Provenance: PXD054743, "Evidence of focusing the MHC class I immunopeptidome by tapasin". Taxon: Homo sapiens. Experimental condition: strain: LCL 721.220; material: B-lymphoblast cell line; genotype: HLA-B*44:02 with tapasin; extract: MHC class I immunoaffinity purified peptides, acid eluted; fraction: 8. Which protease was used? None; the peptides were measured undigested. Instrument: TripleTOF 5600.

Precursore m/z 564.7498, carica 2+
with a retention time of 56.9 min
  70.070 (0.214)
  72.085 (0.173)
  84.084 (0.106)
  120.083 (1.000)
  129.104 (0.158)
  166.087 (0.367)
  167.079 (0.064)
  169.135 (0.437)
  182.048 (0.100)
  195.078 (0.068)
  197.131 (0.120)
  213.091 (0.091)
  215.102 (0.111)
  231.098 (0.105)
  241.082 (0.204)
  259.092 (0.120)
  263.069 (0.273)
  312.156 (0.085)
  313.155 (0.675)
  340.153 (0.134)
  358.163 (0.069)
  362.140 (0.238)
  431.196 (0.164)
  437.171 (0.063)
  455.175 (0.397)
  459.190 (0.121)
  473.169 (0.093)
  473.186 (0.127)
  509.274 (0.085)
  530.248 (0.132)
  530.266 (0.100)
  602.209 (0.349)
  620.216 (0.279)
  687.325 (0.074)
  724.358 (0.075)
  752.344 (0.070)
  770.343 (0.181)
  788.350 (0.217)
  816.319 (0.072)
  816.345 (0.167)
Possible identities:
1) EEVDM[+15.9949]PVFF (prob. 99%)
Modifications: oxidation on M5
Molecular formula: C52H73N9O17S
Calculated monoisotopic mass: 1127.4845 Da
Intensity explained: 67%
Backbone bonds with an ion: 6 of 8
Organism: Homo sapiens
Explained peaks:
120.08 immonium F
166.09 y1
215.10 internal-VD
231.10 a2
241.08 b2-H2O
259.09 b2
263.07 internal-DM[+15.9949]
313.16 y2
340.15 b3-H2O
358.16 b3
362.14 internal-VDM[+15.9949]
455.18 b4-H2O
459.19 internal-VDM[+15.9949]P
473.19 b4
509.27 y4
602.21 b5-H2O
620.22 b5
752.34 b7-CH4SO
788.35 a7
816.35 b7